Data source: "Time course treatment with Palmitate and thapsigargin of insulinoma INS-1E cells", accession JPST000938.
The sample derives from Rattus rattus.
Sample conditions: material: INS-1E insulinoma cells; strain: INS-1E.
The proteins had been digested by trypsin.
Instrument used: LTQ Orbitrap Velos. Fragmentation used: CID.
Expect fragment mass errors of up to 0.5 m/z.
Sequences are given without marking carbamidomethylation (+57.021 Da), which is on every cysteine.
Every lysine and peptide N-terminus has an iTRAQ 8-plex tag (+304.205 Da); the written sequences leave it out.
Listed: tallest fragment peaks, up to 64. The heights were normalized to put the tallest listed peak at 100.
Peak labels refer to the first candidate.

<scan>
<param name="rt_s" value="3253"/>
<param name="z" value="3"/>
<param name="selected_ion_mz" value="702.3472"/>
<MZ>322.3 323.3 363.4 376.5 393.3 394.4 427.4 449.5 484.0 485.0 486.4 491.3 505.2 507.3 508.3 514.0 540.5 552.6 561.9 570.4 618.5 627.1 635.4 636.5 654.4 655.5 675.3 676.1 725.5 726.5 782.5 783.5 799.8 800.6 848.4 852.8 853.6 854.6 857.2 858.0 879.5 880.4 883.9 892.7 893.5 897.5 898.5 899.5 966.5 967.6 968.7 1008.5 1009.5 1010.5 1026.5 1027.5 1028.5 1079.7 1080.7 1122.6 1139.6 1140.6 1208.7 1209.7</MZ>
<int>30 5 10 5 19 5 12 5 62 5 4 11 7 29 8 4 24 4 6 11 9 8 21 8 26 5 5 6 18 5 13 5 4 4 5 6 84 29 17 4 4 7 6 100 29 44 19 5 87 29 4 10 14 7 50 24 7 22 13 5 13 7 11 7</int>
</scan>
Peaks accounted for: 322.3 -> y2, 363.4 -> b4++, 376.5 -> b1, 393.3 -> y3, 394.4 -> y3 isotope, 427.4 -> b5++, 449.5 -> y7++, 484.0 -> b6++, 491.3 -> b2, 507.3 -> y4, 508.3 -> y4 isotope, 514.0 -> y8++, 540.5 -> b7++, 570.4 -> y9++, 627.1 -> y10++, 635.4 -> y5, 654.4 -> b3, 655.5 -> b3 isotope, 725.5 -> b4, 782.5 -> y6, 783.5 -> y6 isotope, 853.6 -> b5, 854.6 -> b5 isotope, 857.2 -> b12++, 880.4 -> y7-NH3, 892.7 -> b13++, 897.5 -> y7, 898.5 -> y7 isotope, 1008.5 -> y8-H2O, 1009.5 -> y8-NH3, 1010.5 -> y8-NH3 isotope, 1026.5 -> y8, 1027.5 -> y8 isotope, 1079.7 -> b7, 1080.7 -> b7 isotope, 1122.6 -> y9-NH3, 1139.6 -> y9, 1140.6 -> y9 isotope, 1208.7 -> b8, 1209.7 -> b8 isotope
Peptide: ADYAQLLEDM[Oxidation]QNAFR - 99%
PTMs: oxidation on M10; Formula: C84[13C]7H141N24[15N]O30S; Calculated mass: 2104.0202 Da; Precursor mass error: -0.2 ppm; Bonds covered: 13 of 14; From protein: V-type proton ATPase catalytic subunit A (Atp6v1a, A0A1W2Q641); Measured neutral mass: 2104.020 Da